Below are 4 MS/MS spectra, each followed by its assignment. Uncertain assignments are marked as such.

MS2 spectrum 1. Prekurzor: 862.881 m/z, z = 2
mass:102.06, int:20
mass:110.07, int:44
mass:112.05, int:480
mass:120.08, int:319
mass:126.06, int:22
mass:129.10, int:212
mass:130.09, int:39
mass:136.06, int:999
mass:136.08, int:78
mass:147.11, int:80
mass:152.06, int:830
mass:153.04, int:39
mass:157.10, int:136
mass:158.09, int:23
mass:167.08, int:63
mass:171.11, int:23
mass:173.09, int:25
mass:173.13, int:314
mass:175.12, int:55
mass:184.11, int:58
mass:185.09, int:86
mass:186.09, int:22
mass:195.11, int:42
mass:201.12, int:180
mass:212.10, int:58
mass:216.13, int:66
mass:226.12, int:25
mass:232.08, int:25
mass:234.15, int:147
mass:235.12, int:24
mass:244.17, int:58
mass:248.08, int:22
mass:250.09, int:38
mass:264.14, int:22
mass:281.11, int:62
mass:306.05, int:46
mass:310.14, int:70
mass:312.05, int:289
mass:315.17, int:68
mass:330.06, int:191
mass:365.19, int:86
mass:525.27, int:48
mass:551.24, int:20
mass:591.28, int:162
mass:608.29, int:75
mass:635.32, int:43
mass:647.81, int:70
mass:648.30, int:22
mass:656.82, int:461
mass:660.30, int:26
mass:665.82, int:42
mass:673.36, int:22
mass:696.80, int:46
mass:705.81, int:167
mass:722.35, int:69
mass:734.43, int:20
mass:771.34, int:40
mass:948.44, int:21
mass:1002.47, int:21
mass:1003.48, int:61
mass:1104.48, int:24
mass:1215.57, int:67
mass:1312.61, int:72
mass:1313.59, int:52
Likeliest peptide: SLNPPDSKQS[+79.9663]PEMSK, probability 95%
PTMs: phosphorylation on S10
Intensity explained: 34%
Observed mass: 1723.747 Da
Fragment annotation:
mass:102.06, int:20, assignment:immonium E
mass:110.07, int:44, assignment:unknown
mass:112.05, int:480, assignment:unknown
mass:120.08, int:319, assignment:unknown
mass:126.06, int:22, assignment:unknown
mass:129.10, int:212, assignment:y1-H2O
mass:130.09, int:39, assignment:y1-NH3
mass:136.06, int:999, assignment:unknown
mass:136.08, int:78, assignment:unknown
mass:147.11, int:80, assignment:y1
mass:152.06, int:830, assignment:unknown
mass:153.04, int:39, assignment:unknown
mass:157.10, int:136, assignment:unknown
mass:158.09, int:23, assignment:unknown
mass:167.08, int:63, assignment:unknown
mass:171.11, int:23, assignment:unknown
mass:173.09, int:25, assignment:unknown
mass:173.13, int:314, assignment:a2
mass:175.12, int:55, assignment:unknown
mass:184.11, int:58, assignment:unknown
mass:185.09, int:86, assignment:unknown
mass:186.09, int:22, assignment:unknown
mass:195.11, int:42, assignment:unknown
mass:201.12, int:180, assignment:b2
mass:212.10, int:58, assignment:unknown
mass:216.13, int:66, assignment:y2-H2O
mass:226.12, int:25, assignment:unknown
mass:232.08, int:25, assignment:unknown
mass:234.15, int:147, assignment:y2
mass:235.12, int:24, assignment:unknown
mass:244.17, int:58, assignment:unknown
mass:248.08, int:22, assignment:unknown
mass:250.09, int:38, assignment:unknown
mass:264.14, int:22, assignment:unknown
mass:281.11, int:62, assignment:unknown
mass:306.05, int:46, assignment:unknown
mass:310.14, int:70, assignment:int PPD
mass:312.05, int:289, assignment:unknown
mass:315.17, int:68, assignment:b3
mass:330.06, int:191, assignment:unknown
mass:365.19, int:86, assignment:y3
mass:525.27, int:48, assignment:int PPDSK
mass:551.24, int:20, assignment:unknown
mass:591.28, int:162, assignment:y5
mass:608.29, int:75, assignment:y11-H3PO4++
mass:635.32, int:43, assignment:unknown
mass:647.81, int:70, assignment:unknown
mass:648.30, int:22, assignment:unknown
mass:656.82, int:461, assignment:y12-H3PO4++
mass:660.30, int:26, assignment:y6-H3PO4
mass:665.82, int:42, assignment:unknown
mass:673.36, int:22, assignment:unknown
mass:696.80, int:46, assignment:y12-H2O++
mass:705.81, int:167, assignment:y12++
mass:722.35, int:69, assignment:unknown
mass:734.43, int:20, assignment:unknown
mass:771.34, int:40, assignment:unknown
mass:948.44, int:21, assignment:unknown
mass:1002.47, int:21, assignment:unknown
mass:1003.48, int:61, assignment:y9-H3PO4
mass:1104.48, int:24, assignment:unknown
mass:1215.57, int:67, assignment:y11-H3PO4
mass:1312.61, int:72, assignment:unknown
mass:1313.59, int:52, assignment:unknown

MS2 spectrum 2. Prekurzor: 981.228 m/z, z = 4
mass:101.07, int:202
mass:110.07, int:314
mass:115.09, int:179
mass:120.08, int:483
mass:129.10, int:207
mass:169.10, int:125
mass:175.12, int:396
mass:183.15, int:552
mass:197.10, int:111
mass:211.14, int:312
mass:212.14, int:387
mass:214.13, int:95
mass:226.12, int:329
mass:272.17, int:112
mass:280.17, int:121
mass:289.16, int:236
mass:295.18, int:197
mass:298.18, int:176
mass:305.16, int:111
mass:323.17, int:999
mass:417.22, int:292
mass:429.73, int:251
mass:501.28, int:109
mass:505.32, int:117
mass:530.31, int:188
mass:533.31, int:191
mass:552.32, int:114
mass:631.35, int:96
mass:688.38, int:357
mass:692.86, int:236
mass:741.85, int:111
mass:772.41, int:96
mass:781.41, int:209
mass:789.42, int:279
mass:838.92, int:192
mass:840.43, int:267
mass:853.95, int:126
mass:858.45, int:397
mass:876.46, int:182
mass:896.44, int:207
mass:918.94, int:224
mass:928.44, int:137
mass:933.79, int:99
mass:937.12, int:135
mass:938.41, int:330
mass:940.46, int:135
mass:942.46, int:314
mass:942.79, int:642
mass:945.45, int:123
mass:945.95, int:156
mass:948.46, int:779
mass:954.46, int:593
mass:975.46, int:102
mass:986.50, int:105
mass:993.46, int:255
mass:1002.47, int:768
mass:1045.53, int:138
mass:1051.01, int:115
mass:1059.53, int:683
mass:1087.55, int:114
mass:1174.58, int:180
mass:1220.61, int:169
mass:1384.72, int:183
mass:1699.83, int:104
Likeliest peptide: GRPISPASTNPFDMLDHAPLPPQPLSTQS[+79.9663]TGTLQNR, probability 70%; alternatively GRPISPASTNPFDMLDHAPLPPQPLST[+79.9663]QSTGTLQNR, probability 15%; alternatively GRPISPASTNPFDMLDHAPLPPQPLS[+79.9663]TQSTGTLQNR, probability 5%
Too few site-determining ions to place the modification firmly.
Observed mass: 3920.883 Da
Fragment annotation under the best match:
mass:101.07, int:202, assignment:immonium Q
mass:110.07, int:314, assignment:immonium H
mass:115.09, int:179, assignment:unknown
mass:120.08, int:483, assignment:immonium F
mass:129.10, int:207, assignment:unknown
mass:169.10, int:125, assignment:int PA
mass:175.12, int:396, assignment:y1
mass:183.15, int:552, assignment:int PI-CO
mass:197.10, int:111, assignment:b2-NH3
mass:211.14, int:312, assignment:int PI
mass:212.14, int:387, assignment:unknown
mass:214.13, int:95, assignment:b2
mass:226.12, int:329, assignment:int PQ
mass:272.17, int:112, assignment:unknown
mass:280.17, int:121, assignment:int PIS-H2O
mass:289.16, int:236, assignment:y2
mass:295.18, int:197, assignment:unknown
mass:298.18, int:176, assignment:int PIS
mass:305.16, int:111, assignment:unknown
mass:323.17, int:999, assignment:int PPQ
mass:417.22, int:292, assignment:y3
mass:429.73, int:251, assignment:y8-H3PO4++
mass:501.28, int:109, assignment:unknown
mass:505.32, int:117, assignment:unknown
mass:530.31, int:188, assignment:y4
mass:533.31, int:191, assignment:int PLPPQ
mass:552.32, int:114, assignment:unknown
mass:631.35, int:96, assignment:y5
mass:688.38, int:357, assignment:y6
mass:692.86, int:236, assignment:y13-H3PO4++
mass:741.85, int:111, assignment:y13++
mass:772.41, int:96, assignment:y7-NH3
mass:781.41, int:209, assignment:unknown
mass:789.42, int:279, assignment:y7
mass:838.92, int:192, assignment:unknown
mass:840.43, int:267, assignment:unknown
mass:853.95, int:126, assignment:y16-H3PO4++
mass:858.45, int:397, assignment:y8-H3PO4
mass:876.46, int:182, assignment:unknown
mass:896.44, int:207, assignment:unknown
mass:918.94, int:224, assignment:b17++
mass:928.44, int:137, assignment:unknown
mass:933.79, int:99, assignment:unknown
mass:937.12, int:135, assignment:unknown
mass:938.41, int:330, assignment:y8-H2O
mass:940.46, int:135, assignment:unknown
mass:942.46, int:314, assignment:unknown
mass:942.79, int:642, assignment:unknown
mass:945.45, int:123, assignment:b18-H2O++
mass:945.95, int:156, assignment:b18-NH3++
mass:948.46, int:779, assignment:unknown
mass:954.46, int:593, assignment:b18++
mass:975.46, int:102, assignment:unknown
mass:986.50, int:105, assignment:y9-H3PO4
mass:993.46, int:255, assignment:unknown
mass:1002.47, int:768, assignment:unknown
mass:1045.53, int:138, assignment:unknown
mass:1051.01, int:115, assignment:b20-NH3++
mass:1059.53, int:683, assignment:b20++
mass:1087.55, int:114, assignment:y10-H3PO4
mass:1174.58, int:180, assignment:y11-H3PO4
mass:1220.61, int:169, assignment:b23++
mass:1384.72, int:183, assignment:y13-H3PO4
mass:1699.83, int:104, assignment:b16

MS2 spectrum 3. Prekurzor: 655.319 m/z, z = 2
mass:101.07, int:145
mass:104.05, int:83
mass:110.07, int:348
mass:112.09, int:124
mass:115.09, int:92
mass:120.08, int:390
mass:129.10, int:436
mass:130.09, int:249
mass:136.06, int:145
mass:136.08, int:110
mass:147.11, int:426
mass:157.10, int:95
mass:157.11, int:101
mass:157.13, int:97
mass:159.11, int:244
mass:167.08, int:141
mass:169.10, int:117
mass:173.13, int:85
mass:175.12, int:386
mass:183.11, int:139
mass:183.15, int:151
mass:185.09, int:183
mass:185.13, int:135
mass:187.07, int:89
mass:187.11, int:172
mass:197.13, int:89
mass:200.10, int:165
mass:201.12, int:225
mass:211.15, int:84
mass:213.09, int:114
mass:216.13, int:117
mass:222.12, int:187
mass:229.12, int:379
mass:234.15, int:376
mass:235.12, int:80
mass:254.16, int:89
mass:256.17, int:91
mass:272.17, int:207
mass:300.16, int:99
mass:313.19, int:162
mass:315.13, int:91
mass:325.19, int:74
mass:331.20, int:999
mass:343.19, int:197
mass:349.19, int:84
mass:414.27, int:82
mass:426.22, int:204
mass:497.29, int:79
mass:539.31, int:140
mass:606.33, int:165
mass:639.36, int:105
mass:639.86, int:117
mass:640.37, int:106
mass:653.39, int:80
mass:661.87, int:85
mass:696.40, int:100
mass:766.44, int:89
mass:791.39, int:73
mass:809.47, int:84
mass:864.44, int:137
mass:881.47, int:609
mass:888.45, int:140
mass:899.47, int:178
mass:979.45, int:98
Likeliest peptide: RWT[+79.9663]LLNDPSK, probability 99%
PTMs: phosphorylation on T3
Intensity explained: 39%
Observed mass: 1308.623 Da
Fragment annotation:
mass:101.07, int:145, assignment:unknown
mass:104.05, int:83, assignment:unknown
mass:110.07, int:348, assignment:unknown
mass:112.09, int:124, assignment:immonium R-NH3
mass:115.09, int:92, assignment:unknown
mass:120.08, int:390, assignment:unknown
mass:129.10, int:436, assignment:y1-H2O
mass:130.09, int:249, assignment:y1-NH3
mass:136.06, int:145, assignment:unknown
mass:136.08, int:110, assignment:unknown
mass:147.11, int:426, assignment:y1
mass:157.10, int:95, assignment:unknown
mass:157.11, int:101, assignment:unknown
mass:157.13, int:97, assignment:unknown
mass:159.11, int:244, assignment:unknown
mass:167.08, int:141, assignment:unknown
mass:169.10, int:117, assignment:unknown
mass:173.13, int:85, assignment:unknown
mass:175.12, int:386, assignment:unknown
mass:183.11, int:139, assignment:unknown
mass:183.15, int:151, assignment:unknown
mass:185.09, int:183, assignment:unknown
mass:185.13, int:135, assignment:unknown
mass:187.07, int:89, assignment:unknown
mass:187.11, int:172, assignment:unknown
mass:197.13, int:89, assignment:unknown
mass:200.10, int:165, assignment:unknown
mass:201.12, int:225, assignment:unknown
mass:211.15, int:84, assignment:unknown
mass:213.09, int:114, assignment:unknown
mass:216.13, int:117, assignment:y2-H2O
mass:222.12, int:187, assignment:unknown
mass:229.12, int:379, assignment:unknown
mass:234.15, int:376, assignment:y2
mass:235.12, int:80, assignment:unknown
mass:254.16, int:89, assignment:unknown
mass:256.17, int:91, assignment:unknown
mass:272.17, int:207, assignment:unknown
mass:300.16, int:99, assignment:unknown
mass:313.19, int:162, assignment:y3-H2O
mass:315.13, int:91, assignment:unknown
mass:325.19, int:74, assignment:unknown
mass:331.20, int:999, assignment:y3
mass:343.19, int:197, assignment:b2
mass:349.19, int:84, assignment:unknown
mass:414.27, int:82, assignment:unknown
mass:426.22, int:204, assignment:b3-H3PO4
mass:497.29, int:79, assignment:unknown
mass:539.31, int:140, assignment:b4-H3PO4
mass:606.33, int:165, assignment:prec-H3PO4++
mass:639.36, int:105, assignment:unknown
mass:639.86, int:117, assignment:unknown
mass:640.37, int:106, assignment:unknown
mass:653.39, int:80, assignment:unknown
mass:661.87, int:85, assignment:unknown
mass:696.40, int:100, assignment:unknown
mass:766.44, int:89, assignment:b6-H3PO4
mass:791.39, int:73, assignment:unknown
mass:809.47, int:84, assignment:unknown
mass:864.44, int:137, assignment:unknown
mass:881.47, int:609, assignment:b7-H3PO4
mass:888.45, int:140, assignment:unknown
mass:899.47, int:178, assignment:unknown
mass:979.45, int:98, assignment:b7

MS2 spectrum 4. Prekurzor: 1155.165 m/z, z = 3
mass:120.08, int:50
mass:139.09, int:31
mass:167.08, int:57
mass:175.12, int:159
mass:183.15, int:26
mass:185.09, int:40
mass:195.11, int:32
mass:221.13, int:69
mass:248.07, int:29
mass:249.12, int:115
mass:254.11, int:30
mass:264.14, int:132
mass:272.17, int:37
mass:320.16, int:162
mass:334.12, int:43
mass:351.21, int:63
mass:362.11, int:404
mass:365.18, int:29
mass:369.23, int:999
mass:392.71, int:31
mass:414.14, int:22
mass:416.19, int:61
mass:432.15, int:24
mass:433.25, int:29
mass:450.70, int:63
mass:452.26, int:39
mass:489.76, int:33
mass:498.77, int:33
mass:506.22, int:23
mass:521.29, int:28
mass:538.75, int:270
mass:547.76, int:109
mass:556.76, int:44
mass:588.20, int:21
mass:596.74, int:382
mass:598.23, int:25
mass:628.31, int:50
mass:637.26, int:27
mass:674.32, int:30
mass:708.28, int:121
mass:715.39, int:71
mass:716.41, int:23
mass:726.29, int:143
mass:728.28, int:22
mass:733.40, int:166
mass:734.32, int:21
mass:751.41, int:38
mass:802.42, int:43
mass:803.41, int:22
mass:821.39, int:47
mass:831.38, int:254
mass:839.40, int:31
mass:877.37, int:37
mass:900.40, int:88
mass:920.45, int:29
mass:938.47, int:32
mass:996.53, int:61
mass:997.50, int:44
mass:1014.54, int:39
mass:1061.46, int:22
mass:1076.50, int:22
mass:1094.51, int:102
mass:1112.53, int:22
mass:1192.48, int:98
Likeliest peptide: TFALSDGFVGTDPSPSSC[+57.0215]SSSALPPS[+79.9663]PPST[+79.9663]PPR, probability 80%; alternatively TFALSDGFVGTDPSPSSC[+57.0215]SSSALPPS[+79.9663]PPS[+79.9663]TPPR, probability 10%
Too few site-determining ions to place the modification firmly.
Observed mass: 3462.473 Da
Fragment annotation under the best match:
mass:120.08, int:50, assignment:immonium F
mass:139.09, int:31, assignment:unknown
mass:167.08, int:57, assignment:int PS-H2O
mass:175.12, int:159, assignment:y1
mass:183.15, int:26, assignment:unknown
mass:185.09, int:40, assignment:int PS
mass:195.11, int:32, assignment:int PP
mass:221.13, int:69, assignment:a2
mass:248.07, int:29, assignment:int SC[+57.0215]
mass:249.12, int:115, assignment:b2
mass:254.11, int:30, assignment:unknown
mass:264.14, int:132, assignment:unknown
mass:272.17, int:37, assignment:y2
mass:320.16, int:162, assignment:b3
mass:334.12, int:43, assignment:unknown
mass:351.21, int:63, assignment:y3-H2O
mass:362.11, int:404, assignment:int PPS[+79.9663]
mass:365.18, int:29, assignment:unknown
mass:369.23, int:999, assignment:y3
mass:392.71, int:31, assignment:unknown
mass:414.14, int:22, assignment:unknown
mass:416.19, int:61, assignment:y7++
mass:432.15, int:24, assignment:int PSSC[+57.0215]
mass:433.25, int:29, assignment:b4
mass:450.70, int:63, assignment:y8-H3PO4++
mass:452.26, int:39, assignment:y4-H3PO4
mass:489.76, int:33, assignment:unknown
mass:498.77, int:33, assignment:unknown
mass:506.22, int:23, assignment:unknown
mass:521.29, int:28, assignment:unknown
mass:538.75, int:270, assignment:unknown
mass:547.76, int:109, assignment:y10-H3PO4++
mass:556.76, int:44, assignment:unknown
mass:588.20, int:21, assignment:unknown
mass:596.74, int:382, assignment:y10++
mass:598.23, int:25, assignment:unknown
mass:628.31, int:50, assignment:unknown
mass:637.26, int:27, assignment:unknown
mass:674.32, int:30, assignment:b7-H2O
mass:708.28, int:121, assignment:unknown
mass:715.39, int:71, assignment:unknown
mass:716.41, int:23, assignment:unknown
mass:726.29, int:143, assignment:unknown
mass:728.28, int:22, assignment:unknown
mass:733.40, int:166, assignment:y7-H3PO4
mass:734.32, int:21, assignment:y6
mass:751.41, int:38, assignment:unknown
mass:802.42, int:43, assignment:unknown
mass:803.41, int:22, assignment:unknown
mass:821.39, int:47, assignment:b8-H2O
mass:831.38, int:254, assignment:y7
mass:839.40, int:31, assignment:b8
mass:877.37, int:37, assignment:unknown
mass:900.40, int:88, assignment:y8-H3PO4
mass:920.45, int:29, assignment:b9-H2O
mass:938.47, int:32, assignment:b9
mass:996.53, int:61, assignment:unknown
mass:997.50, int:44, assignment:unknown
mass:1014.54, int:39, assignment:unknown
mass:1061.46, int:22, assignment:unknown
mass:1076.50, int:22, assignment:unknown
mass:1094.51, int:102, assignment:y10-H3PO4
mass:1112.53, int:22, assignment:unknown
mass:1192.48, int:98, assignment:y10

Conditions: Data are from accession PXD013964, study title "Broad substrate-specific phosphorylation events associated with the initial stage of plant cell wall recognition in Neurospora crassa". The material is from Neurospora crassa. Digestion: trypsin. The instrument in this experiment was Q Exactive.